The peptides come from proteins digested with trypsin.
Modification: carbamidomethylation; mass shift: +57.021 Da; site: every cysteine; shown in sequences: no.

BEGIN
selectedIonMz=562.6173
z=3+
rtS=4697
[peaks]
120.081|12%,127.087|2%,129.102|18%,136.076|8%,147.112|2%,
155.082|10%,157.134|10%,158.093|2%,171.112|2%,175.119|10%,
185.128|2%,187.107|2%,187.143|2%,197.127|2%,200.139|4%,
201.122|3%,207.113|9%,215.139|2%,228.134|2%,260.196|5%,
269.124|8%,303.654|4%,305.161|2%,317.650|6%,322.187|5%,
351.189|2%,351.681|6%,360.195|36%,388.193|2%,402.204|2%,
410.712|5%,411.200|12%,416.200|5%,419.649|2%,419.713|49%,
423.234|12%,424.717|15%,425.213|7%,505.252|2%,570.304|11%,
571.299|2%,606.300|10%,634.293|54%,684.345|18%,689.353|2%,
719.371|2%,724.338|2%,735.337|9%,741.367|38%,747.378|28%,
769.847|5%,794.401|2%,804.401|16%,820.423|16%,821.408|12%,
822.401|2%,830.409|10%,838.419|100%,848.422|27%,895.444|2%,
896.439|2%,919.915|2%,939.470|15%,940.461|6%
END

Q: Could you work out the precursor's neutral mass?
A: 1684.830 Da, found by subtracting 1.00728 from the m/z and multiplying the difference by 3.

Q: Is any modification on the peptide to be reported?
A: Negative.

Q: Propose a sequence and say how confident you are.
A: SFRNEITPGNFTFR, probability 0.99

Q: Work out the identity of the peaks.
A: y1 at 175.119, y2 at 322.187, y3 at 423.234, y4 at 570.304, y5 at 684.345, y6 at 741.367, y7 at 838.419, y7++ at 419.713, y8 at 939.470, b4 at 505.252, b5 at 634.293, b5++ at 317.650, b6 at 747.378, b7 at 848.422, b7++ at 424.717, y1-NH3 at 158.093, y2-NH3 at 305.161, y6-NH3 at 724.338, y7-H2O++ at 410.712, y7-NH3++ at 411.200, b7-H2O at 830.409, b7-NH3++ at 416.200, a2 at 207.113, a5 at 606.300, int. PG-CO at 127.087, int. PG at 155.082, int. IT-CO at 187.143, int. IT-H2O at 197.127, int. IT at 215.139, int. PGN at 269.124, immonium F at 120.081

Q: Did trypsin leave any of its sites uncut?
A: n = 1; after R3.

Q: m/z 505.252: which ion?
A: m/z 505.252 is b4: the first 4 residues (SFRN), charge 1+.

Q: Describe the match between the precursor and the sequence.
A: The calculated value is m/z 562.6180, and the resulting error is -1.2 ppm.

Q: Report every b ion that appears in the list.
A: b4, b5, b6 and b7.